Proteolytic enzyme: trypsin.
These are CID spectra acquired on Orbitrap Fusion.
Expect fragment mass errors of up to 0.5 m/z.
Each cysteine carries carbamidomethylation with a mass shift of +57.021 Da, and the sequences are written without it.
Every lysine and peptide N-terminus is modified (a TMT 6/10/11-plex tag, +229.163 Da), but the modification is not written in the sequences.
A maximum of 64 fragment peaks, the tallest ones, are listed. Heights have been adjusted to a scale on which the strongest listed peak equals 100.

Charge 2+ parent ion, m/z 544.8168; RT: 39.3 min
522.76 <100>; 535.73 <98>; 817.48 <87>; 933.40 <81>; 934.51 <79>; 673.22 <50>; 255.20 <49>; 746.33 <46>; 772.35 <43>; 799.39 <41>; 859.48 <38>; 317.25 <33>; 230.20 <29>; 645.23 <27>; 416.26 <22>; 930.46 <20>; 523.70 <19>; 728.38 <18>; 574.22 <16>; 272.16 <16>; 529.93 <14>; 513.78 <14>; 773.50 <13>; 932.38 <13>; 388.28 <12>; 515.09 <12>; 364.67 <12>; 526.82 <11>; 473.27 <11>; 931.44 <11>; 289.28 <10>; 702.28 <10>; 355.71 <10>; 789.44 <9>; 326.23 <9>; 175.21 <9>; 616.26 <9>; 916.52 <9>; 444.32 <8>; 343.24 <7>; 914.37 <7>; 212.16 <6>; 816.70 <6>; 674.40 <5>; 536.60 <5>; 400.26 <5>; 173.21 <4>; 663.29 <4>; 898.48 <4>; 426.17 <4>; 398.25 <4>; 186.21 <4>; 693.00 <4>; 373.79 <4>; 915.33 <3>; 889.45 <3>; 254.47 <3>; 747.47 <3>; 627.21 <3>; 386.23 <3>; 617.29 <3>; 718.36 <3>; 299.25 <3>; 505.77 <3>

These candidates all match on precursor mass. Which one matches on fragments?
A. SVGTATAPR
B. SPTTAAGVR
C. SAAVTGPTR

Pick A, SVGTATAPR. In terms of matched b and y ions, the counts are 17 for A, 9 for B and 6 for C.

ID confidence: very strong, 99%
What each peak is: 175.21 y1 | 272.16 y2 | 289.28 a1 | 317.25 b1 | 343.24 y3 | 388.28 a2 | 398.25 b2-18 | 416.26 b2 | 426.17 y4-18 | 444.32 y4 | 473.27 b3 | 515.09 y5 | 535.73 prec-18^2 | 574.22 b4 | 616.26 y6 | 627.21 b5-18 | 645.23 b5 | 673.22 y7 | 674.40 y7 13C | 718.36 a6 | 728.38 b6-18 | 746.33 b6 | 747.47 b6 13C | 772.35 y8 | 773.50 y8 13C | 789.44 a7 | 799.39 b7-18 | 817.48 b7 | 914.37 b8 | 915.33 b8 13C